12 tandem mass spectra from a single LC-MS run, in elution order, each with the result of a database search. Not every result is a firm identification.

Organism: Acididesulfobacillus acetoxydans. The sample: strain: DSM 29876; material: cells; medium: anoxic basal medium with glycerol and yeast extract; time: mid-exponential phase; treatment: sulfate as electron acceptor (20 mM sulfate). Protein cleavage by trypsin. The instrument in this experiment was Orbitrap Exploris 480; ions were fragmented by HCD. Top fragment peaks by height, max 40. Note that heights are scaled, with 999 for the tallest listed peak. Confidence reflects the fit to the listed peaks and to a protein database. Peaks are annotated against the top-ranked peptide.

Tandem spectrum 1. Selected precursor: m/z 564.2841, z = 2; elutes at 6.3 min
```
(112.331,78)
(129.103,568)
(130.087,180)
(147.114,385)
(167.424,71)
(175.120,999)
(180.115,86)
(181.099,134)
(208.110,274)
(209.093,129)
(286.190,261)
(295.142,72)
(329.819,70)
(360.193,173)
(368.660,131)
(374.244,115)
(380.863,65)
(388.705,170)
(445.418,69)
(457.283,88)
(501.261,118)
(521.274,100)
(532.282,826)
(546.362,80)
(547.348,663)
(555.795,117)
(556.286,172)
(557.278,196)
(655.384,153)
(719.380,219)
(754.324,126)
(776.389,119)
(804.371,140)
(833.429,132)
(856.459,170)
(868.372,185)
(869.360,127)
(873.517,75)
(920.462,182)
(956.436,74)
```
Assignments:
129.103	y(1)-H2O
130.087	y(1)-NH3
147.114	y(1)
208.110	b(2)-H2O
209.093	b(2)-NH3
295.142	b(3)
360.193	y(6)++
374.244	y(3)
388.705	y(7)++
457.283	y(4)-CH4SO
521.274	y(4)
532.282	p-CH4SO++
655.384	y(6)-CH4SO
719.380	y(6)
754.324	b(8)
804.371	b(9)-CH4SO
833.429	y(8)
868.372	b(9)
ID: QPS[-18.0106]GGPTM[+15.9949]NIK
Certainty: uncertain
Could also be: none found

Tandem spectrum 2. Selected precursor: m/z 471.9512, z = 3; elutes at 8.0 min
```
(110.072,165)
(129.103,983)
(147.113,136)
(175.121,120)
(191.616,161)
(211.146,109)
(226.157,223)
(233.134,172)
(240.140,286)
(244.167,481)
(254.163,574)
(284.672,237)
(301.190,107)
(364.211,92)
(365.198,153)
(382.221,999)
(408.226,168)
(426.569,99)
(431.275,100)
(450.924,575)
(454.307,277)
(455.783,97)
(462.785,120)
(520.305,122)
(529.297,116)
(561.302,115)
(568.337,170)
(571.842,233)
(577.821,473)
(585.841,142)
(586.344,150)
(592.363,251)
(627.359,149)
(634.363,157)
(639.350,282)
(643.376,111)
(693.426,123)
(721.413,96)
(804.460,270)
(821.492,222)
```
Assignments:
129.103	y(1)-H2O
147.113	y(1)
191.616	b(3)++
211.146	int PL
226.157	y(2)-H2O
240.140	b(4)++
244.167	y(2)
254.163	b(2)
364.211	b(3)-H2O
365.198	b(3)-NH3
382.221	b(3)
454.307	y(4)
529.297	b(9)++
571.842	y(10)-H2O++
585.841	b(10)++
586.344	b(10)++ isotope
592.363	b(5)
634.363	b(11)++
693.426	y(6)
721.413	b(6)
804.460	y(7)-H2O
ID: RPQPLEQ[-17.0265]KPLPK
Certainty: favoured
Could also be: none found

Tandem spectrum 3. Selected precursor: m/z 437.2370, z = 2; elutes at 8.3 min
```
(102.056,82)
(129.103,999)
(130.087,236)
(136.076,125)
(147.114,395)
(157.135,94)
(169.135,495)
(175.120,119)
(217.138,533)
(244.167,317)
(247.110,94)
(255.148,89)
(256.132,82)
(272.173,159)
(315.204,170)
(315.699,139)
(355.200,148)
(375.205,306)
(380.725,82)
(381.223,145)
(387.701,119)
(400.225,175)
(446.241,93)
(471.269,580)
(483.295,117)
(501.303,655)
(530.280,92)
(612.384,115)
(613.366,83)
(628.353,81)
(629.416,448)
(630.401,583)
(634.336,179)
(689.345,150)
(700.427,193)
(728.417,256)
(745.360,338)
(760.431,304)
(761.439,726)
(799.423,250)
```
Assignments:
129.103	a(2)
136.076	imm. Y
175.120	y(1)
255.148	y(2)-NH3
272.173	y(2)
400.225	y(3)
471.269	y(4)
634.336	y(5)
799.423	y(7)-NH3
ID: GVT[-18.0106]YAQPR
Certainty: probable
Could also be: none found
Modifications: dehydration on T3; Mass error: +10.3 ppm; Matched intensity: 26%

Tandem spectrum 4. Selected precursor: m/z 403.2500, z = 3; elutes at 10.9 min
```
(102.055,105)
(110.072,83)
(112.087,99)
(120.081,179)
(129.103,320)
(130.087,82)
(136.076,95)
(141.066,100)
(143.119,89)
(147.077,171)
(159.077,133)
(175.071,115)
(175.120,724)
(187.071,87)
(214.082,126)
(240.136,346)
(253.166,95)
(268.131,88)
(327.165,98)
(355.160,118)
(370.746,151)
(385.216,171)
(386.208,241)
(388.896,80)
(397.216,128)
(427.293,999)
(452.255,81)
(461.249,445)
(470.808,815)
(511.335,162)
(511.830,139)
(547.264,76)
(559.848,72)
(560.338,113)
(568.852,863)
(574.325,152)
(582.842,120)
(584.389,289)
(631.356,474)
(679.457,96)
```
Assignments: none made
ID: unassigned

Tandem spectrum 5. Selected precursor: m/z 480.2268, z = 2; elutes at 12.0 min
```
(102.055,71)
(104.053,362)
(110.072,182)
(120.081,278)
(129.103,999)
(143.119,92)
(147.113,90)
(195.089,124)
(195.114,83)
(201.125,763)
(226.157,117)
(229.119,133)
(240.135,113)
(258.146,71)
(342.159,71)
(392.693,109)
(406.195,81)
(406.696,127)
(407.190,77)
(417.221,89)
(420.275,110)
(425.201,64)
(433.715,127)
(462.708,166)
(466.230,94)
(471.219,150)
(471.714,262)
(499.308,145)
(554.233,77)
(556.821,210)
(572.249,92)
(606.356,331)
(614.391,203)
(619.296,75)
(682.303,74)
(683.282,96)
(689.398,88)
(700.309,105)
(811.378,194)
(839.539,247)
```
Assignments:
104.053	imm. M
110.072	imm. H
120.081	imm. F
129.103	y(1)-H2O
147.113	y(1)
240.135	y(2)-H2O
258.146	y(2)
342.159	y(6)-NH3++
406.195	y(7)-NH3++
471.219	p-H2O++
471.714	p-NH3++
811.378	y(7)-NH3
ID: MQGHFTE[-18.0106]K
Certainty: outside chance
Could also be: none found

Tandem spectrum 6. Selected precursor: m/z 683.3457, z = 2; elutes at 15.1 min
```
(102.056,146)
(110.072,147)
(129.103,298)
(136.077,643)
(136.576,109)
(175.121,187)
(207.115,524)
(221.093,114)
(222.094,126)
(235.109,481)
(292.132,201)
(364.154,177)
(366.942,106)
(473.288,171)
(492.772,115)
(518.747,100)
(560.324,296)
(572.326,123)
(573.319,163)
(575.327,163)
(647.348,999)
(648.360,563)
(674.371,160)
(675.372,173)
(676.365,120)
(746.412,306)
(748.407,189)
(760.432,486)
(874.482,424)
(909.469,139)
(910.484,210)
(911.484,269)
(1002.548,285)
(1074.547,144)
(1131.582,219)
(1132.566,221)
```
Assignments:
102.056	imm. E
136.077	imm. Y
207.115	a(2)
235.109	b(2)
364.154	b(3)
473.288	y(4)
492.772	y(9)-H2O++
560.324	y(5)
647.348	y(6)
760.432	y(7)
874.482	y(8)
1002.548	y(9)
1131.582	y(10)
ID: YAEQNLSSGQRI
Certainty: secure
Could also be: none found
Modifications: none; Mass error: +6.1 ppm; Matched intensity: 53%

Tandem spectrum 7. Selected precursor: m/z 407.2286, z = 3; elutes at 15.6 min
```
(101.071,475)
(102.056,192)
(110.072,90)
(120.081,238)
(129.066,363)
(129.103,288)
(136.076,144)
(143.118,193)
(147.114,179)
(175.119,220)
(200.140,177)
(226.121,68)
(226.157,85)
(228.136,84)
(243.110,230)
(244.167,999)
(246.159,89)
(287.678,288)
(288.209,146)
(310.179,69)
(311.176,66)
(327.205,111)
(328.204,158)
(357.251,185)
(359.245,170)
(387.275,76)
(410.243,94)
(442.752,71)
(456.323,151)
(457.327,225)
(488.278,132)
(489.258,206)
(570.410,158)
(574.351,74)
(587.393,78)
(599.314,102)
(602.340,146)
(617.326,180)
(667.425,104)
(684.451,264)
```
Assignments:
101.071	imm. Q
102.056	imm. E
120.081	imm. F
175.119	y(1)
246.159	y(2)
359.245	y(3)
488.278	y(4)
489.258	b(4)
574.351	a(5)
599.314	y(5)-H2O
602.340	b(5)
617.326	y(5)
ID: FRQGLEEIAR isolated at M+1
Certainty: secure
Could also be: none found
Modifications: none; Matched intensity: 30%

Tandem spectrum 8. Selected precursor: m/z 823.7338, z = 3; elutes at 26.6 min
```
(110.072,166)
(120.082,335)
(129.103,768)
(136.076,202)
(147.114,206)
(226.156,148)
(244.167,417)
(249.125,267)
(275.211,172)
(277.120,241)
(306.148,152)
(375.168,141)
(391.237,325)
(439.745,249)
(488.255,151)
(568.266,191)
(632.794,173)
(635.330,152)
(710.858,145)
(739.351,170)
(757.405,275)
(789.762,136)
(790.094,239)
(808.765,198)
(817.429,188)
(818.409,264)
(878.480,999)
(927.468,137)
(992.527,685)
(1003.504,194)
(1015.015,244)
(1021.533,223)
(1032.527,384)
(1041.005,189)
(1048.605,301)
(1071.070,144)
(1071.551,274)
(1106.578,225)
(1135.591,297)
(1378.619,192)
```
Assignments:
120.082	imm. F
129.103	y(1)-H2O
136.076	imm. Y
147.114	y(1)
226.156	y(2)-H2O
244.167	y(2)
249.125	a(2)
277.120	b(2)
375.168	int PNY
391.237	y(3)
439.745	y(7)++
488.255	y(8)-NH3++
568.266	b(10)++
632.794	b(11)++
739.351	b(13)++
818.409	b(7)
878.480	y(7)
992.527	y(8)
1032.527	y(18)++
1378.619	b(12)
ID: FEENKGLTTDENVNPNYIFPK
Certainty: probable
Could also be: none found
Modifications: none; Mass error: -2.6 ppm; Matched intensity: 62%

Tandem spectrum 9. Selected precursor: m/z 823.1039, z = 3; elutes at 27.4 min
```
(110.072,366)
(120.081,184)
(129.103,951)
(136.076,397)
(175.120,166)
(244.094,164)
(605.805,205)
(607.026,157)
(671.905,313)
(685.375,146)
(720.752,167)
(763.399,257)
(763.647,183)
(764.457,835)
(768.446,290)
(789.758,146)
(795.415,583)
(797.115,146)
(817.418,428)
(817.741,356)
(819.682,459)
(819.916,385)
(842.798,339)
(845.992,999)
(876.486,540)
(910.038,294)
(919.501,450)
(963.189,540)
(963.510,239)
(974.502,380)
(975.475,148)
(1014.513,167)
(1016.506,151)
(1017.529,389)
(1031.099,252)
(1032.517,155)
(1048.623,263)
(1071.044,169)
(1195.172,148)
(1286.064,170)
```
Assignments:
110.072	imm. H
120.081	imm. F
129.103	y(1)-H2O
817.418	p-NH3+++
1014.513	y(17)++
1048.623	y(9)
1071.044	y(18)++
ID: TPKLDELEHGPW[+15.9949]PSFVTEIKK
Certainty: outside chance
Could also be: none found

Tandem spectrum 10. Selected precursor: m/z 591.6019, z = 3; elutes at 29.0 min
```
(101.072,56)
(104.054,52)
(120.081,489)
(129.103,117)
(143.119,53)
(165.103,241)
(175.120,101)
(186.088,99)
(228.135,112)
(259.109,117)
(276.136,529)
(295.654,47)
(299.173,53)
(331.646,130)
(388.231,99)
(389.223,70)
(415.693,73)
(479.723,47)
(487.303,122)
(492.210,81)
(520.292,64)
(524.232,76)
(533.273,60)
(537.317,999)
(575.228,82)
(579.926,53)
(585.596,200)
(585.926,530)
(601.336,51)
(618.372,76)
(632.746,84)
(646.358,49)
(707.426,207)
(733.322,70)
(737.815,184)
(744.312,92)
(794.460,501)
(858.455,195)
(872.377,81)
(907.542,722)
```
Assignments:
101.072	a(1)
104.054	imm. M
175.120	y(1)
186.088	b(2)
299.173	b(3)
492.210	y(14)+++
524.232	y(4)
585.596	p-H2O+++
585.926	p-NH3+++
632.746	y(12)++
733.322	b(7)
737.815	y(14)++
744.312	y(6)
872.377	y(8)
ID: QGLPLDAPAGAGYSMMR and a calcium ion in place of two protons (+37.947 Da), position not fixed by the fragments
Certainty: favoured
Could also be: none found

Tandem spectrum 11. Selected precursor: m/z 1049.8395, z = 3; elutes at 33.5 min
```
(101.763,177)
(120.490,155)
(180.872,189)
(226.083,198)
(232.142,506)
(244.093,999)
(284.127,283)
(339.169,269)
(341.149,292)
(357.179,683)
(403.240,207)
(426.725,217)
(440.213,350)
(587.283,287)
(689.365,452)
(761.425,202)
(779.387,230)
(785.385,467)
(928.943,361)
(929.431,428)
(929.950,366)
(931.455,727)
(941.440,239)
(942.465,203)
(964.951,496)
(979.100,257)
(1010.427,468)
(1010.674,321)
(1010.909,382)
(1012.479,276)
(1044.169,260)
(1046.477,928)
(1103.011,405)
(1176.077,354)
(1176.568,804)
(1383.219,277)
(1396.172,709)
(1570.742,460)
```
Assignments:
226.083	b(2)-H2O
232.142	y(2)
244.093	b(2)
284.127	int PAD
339.169	b(3)-H2O
341.149	int PADG
357.179	b(3)
587.283	int PADGVF
689.365	y(7)
929.431	y(18)++
941.440	y(9)
964.951	y(19)++
1012.479	y(10)
1044.169	p-NH3+++
1046.477	y(20)++
1103.011	y(21)++
1176.568	y(22)++
1396.172	y(27)++
1570.742	y(15)
ID: QDLPADGVFIYAGTEPN[+0.9840]AQFAHDGLTADGR
Certainty: uncertain
Could also be: QDLPADGVFIYAGTEPNAQ[+0.9840]FAHDGLTADGR [outside chance]
The site of the modification is ambiguous.

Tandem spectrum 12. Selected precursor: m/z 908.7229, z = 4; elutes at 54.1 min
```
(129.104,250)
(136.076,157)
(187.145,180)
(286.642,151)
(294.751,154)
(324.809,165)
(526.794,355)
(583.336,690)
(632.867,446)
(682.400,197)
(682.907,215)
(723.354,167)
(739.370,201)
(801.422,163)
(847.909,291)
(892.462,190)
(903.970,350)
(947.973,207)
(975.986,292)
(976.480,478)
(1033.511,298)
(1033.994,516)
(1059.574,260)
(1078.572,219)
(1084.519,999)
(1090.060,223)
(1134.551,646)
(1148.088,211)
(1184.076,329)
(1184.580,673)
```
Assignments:
136.076	imm. Y
526.794	b(10)++
583.336	b(11)++
632.867	b(12)++
682.400	b(13)++
682.907	b(13)++ isotope
739.370	y(12)++
903.970	p-H2O++++
975.986	y(17)++
976.480	y(17)++ isotope
1033.511	y(18)++
1134.551	y(20)++
1184.076	y(21)++
1184.580	y(21)++ isotope
ID: KVITDHSTIGIVVTTDGSITDIPREAYLDSEER isolated at M+1
Certainty: outside chance
Could also be: none found